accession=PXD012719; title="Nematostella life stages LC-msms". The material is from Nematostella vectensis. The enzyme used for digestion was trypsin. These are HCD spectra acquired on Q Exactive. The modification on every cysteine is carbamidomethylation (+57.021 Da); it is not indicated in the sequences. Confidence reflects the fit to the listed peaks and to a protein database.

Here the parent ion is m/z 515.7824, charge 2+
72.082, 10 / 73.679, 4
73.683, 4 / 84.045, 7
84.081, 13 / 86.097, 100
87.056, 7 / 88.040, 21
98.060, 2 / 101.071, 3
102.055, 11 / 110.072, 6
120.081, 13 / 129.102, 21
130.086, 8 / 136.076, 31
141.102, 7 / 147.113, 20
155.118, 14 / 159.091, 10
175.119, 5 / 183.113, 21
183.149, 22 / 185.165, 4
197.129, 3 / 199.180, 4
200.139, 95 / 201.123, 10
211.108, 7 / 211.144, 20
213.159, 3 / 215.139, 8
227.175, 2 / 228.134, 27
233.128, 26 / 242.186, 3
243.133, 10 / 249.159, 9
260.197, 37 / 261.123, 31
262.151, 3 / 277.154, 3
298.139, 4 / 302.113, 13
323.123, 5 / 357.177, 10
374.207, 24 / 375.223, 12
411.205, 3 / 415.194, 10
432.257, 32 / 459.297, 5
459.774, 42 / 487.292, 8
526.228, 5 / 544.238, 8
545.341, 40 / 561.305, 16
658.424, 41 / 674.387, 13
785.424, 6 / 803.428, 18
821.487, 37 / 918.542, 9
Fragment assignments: 86.097 = Imm-L/I; 200.139 = a2; 260.197 = y2; 228.134 = b2; 129.102 = y1-H2O; 88.040 = Imm-D; 147.113 = y1; 803.428 = y6; 561.305 = y4; 84.081 = Imm-K-NH3; 674.387 = y5; 375.223 = y3; 102.055 = Imm-E; 357.177 = b3; 415.194 = int(IWD); 159.091 = Imm-W; 544.238 = int(EIWD); 130.086 = y1-NH3; 211.108 = b2-NH3; 84.045 = Imm-E-H2O; 87.056 = a1; 785.424 = y6-H2O; 242.186 = y2-H2O
Assignment: NLEIWDIK
Confidence: 0.99
Could also be: none
Formula: C48H75N11O14
Backbone bonds with an ion: 6 of 7
Source protein: Eukaryotic translation initiation factor 2A (NEMVEDRAFT_v1g243561, A7S8G4)
Order not shown by the fragments: N1-L2
Probably mixed in: LPYLIGLSR (2+, m/z 516.32): 175.119 = y1; 211.144 = b2; 262.151 = y2; 374.207 = b3; 432.257 = y4; 487.292 = b4; 545.341 = y5; 658.424 = y6; 821.487 = y7; 918.542 = y8